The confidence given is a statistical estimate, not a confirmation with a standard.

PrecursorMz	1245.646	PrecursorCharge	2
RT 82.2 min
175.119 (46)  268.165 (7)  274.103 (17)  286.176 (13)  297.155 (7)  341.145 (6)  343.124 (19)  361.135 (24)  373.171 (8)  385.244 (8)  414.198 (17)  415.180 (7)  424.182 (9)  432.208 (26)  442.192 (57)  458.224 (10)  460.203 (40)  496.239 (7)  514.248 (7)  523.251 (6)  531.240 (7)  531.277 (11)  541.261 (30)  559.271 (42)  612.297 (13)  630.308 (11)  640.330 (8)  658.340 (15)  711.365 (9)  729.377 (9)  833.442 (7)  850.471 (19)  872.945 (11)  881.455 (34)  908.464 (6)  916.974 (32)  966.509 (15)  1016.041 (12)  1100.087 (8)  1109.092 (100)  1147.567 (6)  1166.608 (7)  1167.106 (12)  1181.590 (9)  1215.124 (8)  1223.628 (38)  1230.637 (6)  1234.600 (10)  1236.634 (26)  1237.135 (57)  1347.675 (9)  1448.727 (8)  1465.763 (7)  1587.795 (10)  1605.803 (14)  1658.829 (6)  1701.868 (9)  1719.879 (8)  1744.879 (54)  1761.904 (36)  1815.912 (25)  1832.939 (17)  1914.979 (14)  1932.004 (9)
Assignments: 175.119 [y1+ +R] | 850.471 [y6+] | 1465.763 [y12+] | 1761.904 [y15+ +PAQ] | 881.455 [y15++] | 1832.939 [y16+ +A] | 916.974 [y16++] | 1932.004 [y17+ +V] | 966.509 [y17++] | 1016.041 [y18++ +V] | 1109.092 [y20++ +SV] | 1166.608 [y21++ +D] | 274.103 [b3+ +TGD] | 361.135 [b4+ +S] | 460.203 [b5+ +V] | 559.271 [b6+ +V] | 658.340 [b7+ +V] | 729.377 [b8+ +A] | 833.442 [y6-NH3+] | 1147.567 [y9-NH3+] | 1234.600 [y10-NH3+] | 1347.675 [y11-NH3+] | 1448.727 [y12-NH3+] | 1744.879 [y15-NH3+] | 872.945 [y15-NH3++] | 1815.912 [y16-NH3+] | 908.464 [y16-NH3++] | 1914.979 [y17-NH3+] | 1100.087 [y20-H2O++] | 343.124 [b4-H2O+] | 442.192 [b5-H2O+] | 541.261 [b6-H2O+] | 640.330 [b7-H2O+] | 711.365 [b8-H2O+] | 432.208 [a5+] | 531.277 [a6+] | 1236.634 [prec-H2O++] | 1237.135 [prec-NH3++] | 268.165 [int(VAP)] | 286.176 [int(SVV)] | 297.155 [int(PAQ)] | 385.244 [int(SVVV)] | 1167.106 [y21++ 13C]
Call: TGDSVVVAPAQTLSNAEFQMLRR
Chance of being right: 0.90
Modified residues: none
Calculated mass: 2489.2697 Da
Source protein: Carbamoyl-phosphate synthase [ammonia], mitochondrial (CPS1, P31327)
Position in protein: 660-682

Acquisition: The biological source of the sample is Homo sapiens. Conditions of this sample: clinical group: histologically normal; time: fetal; material: liver; extract: basic reversed-phase peptide fractionation; method: basic reversed-phase fractionation, LTQ Orbitrap Elite; fraction: 31. The method of fragmentation was HCD.